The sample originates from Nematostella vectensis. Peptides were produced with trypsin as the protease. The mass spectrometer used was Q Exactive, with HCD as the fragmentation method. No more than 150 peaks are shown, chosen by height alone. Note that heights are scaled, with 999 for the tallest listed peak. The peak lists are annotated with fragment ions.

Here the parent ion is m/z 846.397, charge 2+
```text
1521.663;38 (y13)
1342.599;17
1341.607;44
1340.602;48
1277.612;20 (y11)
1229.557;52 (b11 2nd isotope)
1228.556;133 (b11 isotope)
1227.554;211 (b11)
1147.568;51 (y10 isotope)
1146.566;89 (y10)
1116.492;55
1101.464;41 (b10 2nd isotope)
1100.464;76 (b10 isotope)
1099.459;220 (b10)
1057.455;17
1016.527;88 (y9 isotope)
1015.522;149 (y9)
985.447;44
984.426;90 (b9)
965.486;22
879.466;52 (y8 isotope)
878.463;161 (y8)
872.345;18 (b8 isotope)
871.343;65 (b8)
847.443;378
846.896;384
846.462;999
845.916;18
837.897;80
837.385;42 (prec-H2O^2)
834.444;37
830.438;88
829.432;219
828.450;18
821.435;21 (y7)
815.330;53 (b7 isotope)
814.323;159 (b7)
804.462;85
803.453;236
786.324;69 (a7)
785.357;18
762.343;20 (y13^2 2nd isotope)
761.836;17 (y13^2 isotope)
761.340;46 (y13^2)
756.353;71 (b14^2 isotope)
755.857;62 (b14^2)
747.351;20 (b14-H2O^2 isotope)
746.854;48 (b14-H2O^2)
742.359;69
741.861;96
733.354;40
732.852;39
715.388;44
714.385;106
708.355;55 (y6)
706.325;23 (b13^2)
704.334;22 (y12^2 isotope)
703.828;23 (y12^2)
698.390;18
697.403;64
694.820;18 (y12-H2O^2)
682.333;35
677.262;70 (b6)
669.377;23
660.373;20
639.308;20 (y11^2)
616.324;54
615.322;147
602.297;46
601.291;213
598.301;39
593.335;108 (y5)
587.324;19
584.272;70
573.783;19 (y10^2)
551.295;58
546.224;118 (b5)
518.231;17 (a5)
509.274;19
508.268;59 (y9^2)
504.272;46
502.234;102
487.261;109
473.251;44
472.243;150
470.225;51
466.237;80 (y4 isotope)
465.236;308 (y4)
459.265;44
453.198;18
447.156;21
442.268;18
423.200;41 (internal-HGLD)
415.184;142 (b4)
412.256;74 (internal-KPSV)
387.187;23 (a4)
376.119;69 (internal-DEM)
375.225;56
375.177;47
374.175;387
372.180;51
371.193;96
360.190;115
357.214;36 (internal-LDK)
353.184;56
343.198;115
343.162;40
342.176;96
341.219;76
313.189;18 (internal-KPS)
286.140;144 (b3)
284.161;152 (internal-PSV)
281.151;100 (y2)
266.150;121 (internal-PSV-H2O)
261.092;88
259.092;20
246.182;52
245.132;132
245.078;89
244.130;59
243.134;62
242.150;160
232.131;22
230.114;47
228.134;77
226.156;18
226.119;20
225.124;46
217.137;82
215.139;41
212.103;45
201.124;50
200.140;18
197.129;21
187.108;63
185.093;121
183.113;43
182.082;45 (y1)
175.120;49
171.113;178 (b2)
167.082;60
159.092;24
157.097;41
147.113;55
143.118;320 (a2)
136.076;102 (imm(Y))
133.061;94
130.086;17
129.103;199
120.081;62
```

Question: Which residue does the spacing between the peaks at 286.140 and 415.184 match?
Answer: A gap of 129.044 fits glutamate (E), residue mass 129.043.

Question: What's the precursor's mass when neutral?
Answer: It is 1690.779 Da, since (m/z − 1.00728) × 2 gives that value.

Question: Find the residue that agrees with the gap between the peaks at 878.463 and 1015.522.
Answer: gap=137.059; residue=histidine (H); residue mass=137.059

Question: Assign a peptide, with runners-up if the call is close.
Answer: AVDEMMHGLDKPSVY [99%]